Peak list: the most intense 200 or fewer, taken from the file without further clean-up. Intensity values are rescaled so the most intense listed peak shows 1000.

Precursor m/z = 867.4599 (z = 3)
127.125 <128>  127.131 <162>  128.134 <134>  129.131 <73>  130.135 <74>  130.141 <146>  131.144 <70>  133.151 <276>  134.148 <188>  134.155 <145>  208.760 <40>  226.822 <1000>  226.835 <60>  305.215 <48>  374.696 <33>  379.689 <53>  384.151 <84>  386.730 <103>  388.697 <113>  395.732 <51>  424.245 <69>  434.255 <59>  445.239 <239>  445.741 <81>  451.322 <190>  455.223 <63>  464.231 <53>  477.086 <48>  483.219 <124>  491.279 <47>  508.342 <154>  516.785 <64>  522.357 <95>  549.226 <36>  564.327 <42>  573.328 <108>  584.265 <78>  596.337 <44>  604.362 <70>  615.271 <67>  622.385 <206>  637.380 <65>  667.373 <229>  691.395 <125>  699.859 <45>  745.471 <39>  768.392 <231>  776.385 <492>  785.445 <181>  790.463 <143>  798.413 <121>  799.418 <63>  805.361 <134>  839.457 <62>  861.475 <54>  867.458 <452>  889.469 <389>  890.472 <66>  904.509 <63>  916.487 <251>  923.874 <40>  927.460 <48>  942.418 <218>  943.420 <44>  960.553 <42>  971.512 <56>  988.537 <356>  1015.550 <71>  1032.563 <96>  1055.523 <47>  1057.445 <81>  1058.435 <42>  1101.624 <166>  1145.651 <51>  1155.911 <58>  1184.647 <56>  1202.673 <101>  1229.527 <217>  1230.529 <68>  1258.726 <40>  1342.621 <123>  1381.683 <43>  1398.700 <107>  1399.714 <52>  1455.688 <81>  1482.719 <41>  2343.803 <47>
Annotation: y1 +K[TMTpro] at 451.322, y2 +G at 508.342, y3 +N at 622.385, y4 +Y at 785.445, y5 +M at 916.487, y6 +V at 1015.550, y10 at 1398.700, y10^2 at 699.859, b2 +[TMTpro]-GE at 491.279, b5 +NGN at 776.385, b6 +L at 889.469, b7 +V at 988.537, b8 +I at 1101.624, b9 +T at 1202.673, y10-NH3 at 1381.683, y11-NH3 at 1482.719, y12-NH3^2 at 798.413, b7-NH3 at 971.512, a6 at 861.475, p^3 at 867.458, internal-PDGN at 384.151, internal-PDGNV at 483.219, cleaved tag at 305.215, tag reporter at 127.125, tag reporter at 127.131, tag reporter at 128.134, tag reporter at 129.131, tag reporter at 130.135, tag reporter at 130.141, tag reporter at 131.144, tag reporter at 133.151, tag reporter at 134.148, tag reporter at 134.155, b6 isotope at 890.472, y10 isotope at 1399.714
Assignment: [TMTpro]-GENGNLVITPDGNVMYNGK[TMTpro] (99%)
Mods: a TMTpro tag on the N-terminus and a TMTpro tag on K19; Formula: C100[13C]14H184N26[15N]4O36S; Theoretical neutral mass: 2599.3561 Da; Precursor mass error: +0.7 ppm; Explained intensity: 50%; Backbone bonds with an ion: 12 of 18; Measured neutral mass: 2599.358 Da; Residues the ladder does not order: G1-E2, N3-N5, P10-N13
Probable second peptide in the scan: [TMTpro]-AVESVGGQLLITADHGNAEQMR (3+, m/z 867.45): b3 at 604.362, b4 at 691.395, b5 at 790.463, y7 at 805.361, b7 at 904.509, y8 at 942.418, b8 at 1032.563, y9 at 1057.445, b9 at 1145.651, y11 at 1229.527, b10 at 1258.726, y12 at 1342.621

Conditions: The proteins had been digested by trypsin. These spectra were measured on Orbitrap Fusion Lumos.